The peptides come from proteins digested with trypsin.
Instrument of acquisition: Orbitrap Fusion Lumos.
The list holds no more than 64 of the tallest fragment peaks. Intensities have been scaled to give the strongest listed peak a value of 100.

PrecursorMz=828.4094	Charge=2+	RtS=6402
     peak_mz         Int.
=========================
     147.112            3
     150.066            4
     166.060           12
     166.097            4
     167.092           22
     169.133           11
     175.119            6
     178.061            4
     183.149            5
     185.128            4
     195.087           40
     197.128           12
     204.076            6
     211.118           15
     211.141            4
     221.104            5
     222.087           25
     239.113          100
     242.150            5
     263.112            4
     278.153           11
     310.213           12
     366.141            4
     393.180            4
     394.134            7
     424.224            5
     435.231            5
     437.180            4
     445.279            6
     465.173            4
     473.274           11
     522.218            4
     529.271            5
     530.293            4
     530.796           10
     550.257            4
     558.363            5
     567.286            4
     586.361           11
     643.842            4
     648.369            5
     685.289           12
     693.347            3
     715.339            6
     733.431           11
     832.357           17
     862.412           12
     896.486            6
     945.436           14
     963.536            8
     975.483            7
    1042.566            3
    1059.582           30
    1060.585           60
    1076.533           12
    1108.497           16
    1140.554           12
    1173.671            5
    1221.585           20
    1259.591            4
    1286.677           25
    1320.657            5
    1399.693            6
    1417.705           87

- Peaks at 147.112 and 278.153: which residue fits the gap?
  Delta = 131.041; match: methionine (M) (residue mass 131.040).

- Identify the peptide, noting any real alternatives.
  THPVLYLFYEDMK
Assignment confidence: secure
Next best: none close

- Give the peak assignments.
  y1 = 147.112, y2 = 278.153, y3 = 393.180, y4 = 522.218, y5 = 685.289, y6 = 832.357, y7 = 945.436, y8 = 1108.497, y9 = 1221.585, y10 = 1320.657, y11 = 1417.705, b2 = 239.113, b4 = 435.231, y11-H2O = 1399.693, b2-H2O = 221.104, a2 = 211.118, internal PV-CO = 169.133, internal PV = 197.128, internal PVL = 310.213, internal YLF = 424.224, internal PVLY = 473.274, internal PVLYL = 586.361, internal PVLYLF = 733.431

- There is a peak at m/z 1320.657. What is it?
  The peak at m/z 1320.657 comes from y10, that is, the last 10 residues (VLYLFYEDMK), charge 1+.